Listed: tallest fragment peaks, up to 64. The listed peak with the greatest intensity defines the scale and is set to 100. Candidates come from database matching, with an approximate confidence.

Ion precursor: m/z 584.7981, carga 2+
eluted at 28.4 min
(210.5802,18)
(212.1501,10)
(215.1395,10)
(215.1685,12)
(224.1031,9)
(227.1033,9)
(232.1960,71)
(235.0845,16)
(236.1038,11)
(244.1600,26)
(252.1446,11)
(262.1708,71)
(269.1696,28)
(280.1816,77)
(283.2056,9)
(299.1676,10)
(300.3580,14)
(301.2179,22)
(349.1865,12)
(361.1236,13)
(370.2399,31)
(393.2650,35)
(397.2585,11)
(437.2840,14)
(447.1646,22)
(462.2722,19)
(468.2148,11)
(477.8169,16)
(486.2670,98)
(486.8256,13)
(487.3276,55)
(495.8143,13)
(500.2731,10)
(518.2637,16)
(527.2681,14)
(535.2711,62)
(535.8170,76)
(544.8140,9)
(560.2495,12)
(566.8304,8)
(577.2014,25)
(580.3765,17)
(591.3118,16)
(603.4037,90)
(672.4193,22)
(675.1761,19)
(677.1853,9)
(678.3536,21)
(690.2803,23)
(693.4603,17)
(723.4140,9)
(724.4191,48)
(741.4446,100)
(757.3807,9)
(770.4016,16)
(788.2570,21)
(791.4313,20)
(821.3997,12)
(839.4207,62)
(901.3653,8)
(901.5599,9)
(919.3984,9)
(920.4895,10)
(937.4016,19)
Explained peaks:
y2	280.1816
y3	393.2650
y5	603.4037
y6	770.4016
y7	937.4016
b2	232.1960
y2-H2O	262.1708
y6-H3PO4	672.4193
y7-H3PO4	839.4207
y7-H2O	919.3984
b2-NH3	215.1685
b3-H3PO4	301.2179
b4-H3PO4	468.2148
b6-H3PO4	678.3536
b8-H3PO4	920.4895
Proposed peptides:
- VK(+4.03)S(+79.97)S(+79.97)PLIEK(+4.03) [firm]
Formula: C45H75[2H]8N11O20P2; Calculated monoisotopic mass: 1167.5793 Da; Mass error: +2.0 ppm; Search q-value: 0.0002; Species: Homo sapiens; Precursor neutral mass: 1167.582 Da; Order not fixed by the main ion series: V1-K2, P5-L6, E8-K9

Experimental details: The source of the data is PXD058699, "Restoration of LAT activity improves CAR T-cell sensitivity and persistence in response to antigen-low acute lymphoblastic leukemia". The sample was sourced from Homo sapiens. For digestion, trypsin was used. Mass spectrometer: Q Exactive HF-X. Fragmentation method: HCD.